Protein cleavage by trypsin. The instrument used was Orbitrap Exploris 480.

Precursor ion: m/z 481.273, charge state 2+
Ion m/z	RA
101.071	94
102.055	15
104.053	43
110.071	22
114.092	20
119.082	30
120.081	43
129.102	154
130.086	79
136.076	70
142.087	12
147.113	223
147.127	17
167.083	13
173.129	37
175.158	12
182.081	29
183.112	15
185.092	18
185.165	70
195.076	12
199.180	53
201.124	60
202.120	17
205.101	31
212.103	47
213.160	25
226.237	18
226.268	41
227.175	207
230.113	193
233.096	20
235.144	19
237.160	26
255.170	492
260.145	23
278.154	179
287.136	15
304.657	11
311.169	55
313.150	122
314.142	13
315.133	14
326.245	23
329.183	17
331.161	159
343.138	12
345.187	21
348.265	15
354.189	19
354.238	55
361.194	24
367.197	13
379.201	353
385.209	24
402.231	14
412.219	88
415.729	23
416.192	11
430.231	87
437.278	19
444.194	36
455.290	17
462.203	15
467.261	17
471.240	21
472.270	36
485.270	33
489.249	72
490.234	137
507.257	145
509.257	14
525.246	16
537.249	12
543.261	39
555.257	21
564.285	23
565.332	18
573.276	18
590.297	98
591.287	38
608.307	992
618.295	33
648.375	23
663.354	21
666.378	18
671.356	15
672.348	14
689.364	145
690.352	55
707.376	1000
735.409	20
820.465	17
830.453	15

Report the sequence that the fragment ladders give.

The precursor at m/z 481.273 with charge 2+ has a neutral mass of 960.531 Da.

With water plus a proton (19.018) as the starting point, the y ladder from the C-terminus reads:
y1 147.113: +128.095 = K
y2 278.154: +131.041 = M
y3 379.201: +101.047 = T
y4 507.257: +128.056 = Q
y5 608.307: +101.050 = T
y6 707.376: +99.069 = V
y7 820.465: +113.089 = L/I
Spacing between the final y ion and MH+: 141.07 = L/I with the terminal +27.99

From the N-terminus, the b series, with one proton (1.007) as its origin:
b1 142.087: +141.080 = L/I with the terminal +27.99
b2 255.170: +113.083 = L/I
b3 354.238: +99.068 = V
b4 455.290: +101.052 = T

The matched peptide reads (+27.99)-LIVTQTMK and has a calculated mass of 960.531 Da. Caveat: nothing in these steps tells L from I.

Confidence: strong
Fragment ions:
m/z 101.071: Imm-Q
m/z 104.053: Imm-M
m/z 114.092: a1
m/z 129.102: y1-H2O
m/z 130.086: y1-NH3
m/z 142.087: b1
m/z 147.113: y1
m/z 173.129: VT-CO internal
m/z 183.112: VT-H2O internal
m/z 185.165: IV-CO internal
m/z 201.124: VT internal
m/z 202.120: TQ-CO internal
m/z 205.101: TM-CO internal
m/z 212.103: TQ-H2O internal
m/z 213.160: IV internal
m/z 227.175: a2
m/z 230.113: TQ internal
m/z 233.096: TM internal
m/z 237.160: b2-H2O
m/z 255.170: b2
m/z 260.145: y2-H2O
m/z 278.154: y2
m/z 304.657: y5^2+
m/z 311.169: VTQ-H2O internal
m/z 313.150: TQT-H2O internal
m/z 326.245: a3
m/z 329.183: VTQ internal
m/z 331.161: TQT internal
m/z 345.187: y6-H2O^2+
m/z 354.189: y6^2+
m/z 354.238: b3
m/z 361.194: y3-H2O
m/z 379.201: y3
m/z 430.231: VTQT internal
m/z 437.278: b4-H2O
m/z 455.290: b4
m/z 462.203: TQTM internal
m/z 472.270: p-H2O^2+
m/z 489.249: y4-H2O
m/z 490.234: y4-NH3
m/z 507.257: y4
m/z 565.332: b5-H2O
m/z 590.297: y5-H2O
m/z 591.287: y5-NH3
m/z 608.307: y5
m/z 666.378: b6-H2O
m/z 689.364: y6-H2O
m/z 690.352: y6-NH3
m/z 707.376: y6
m/z 820.465: y7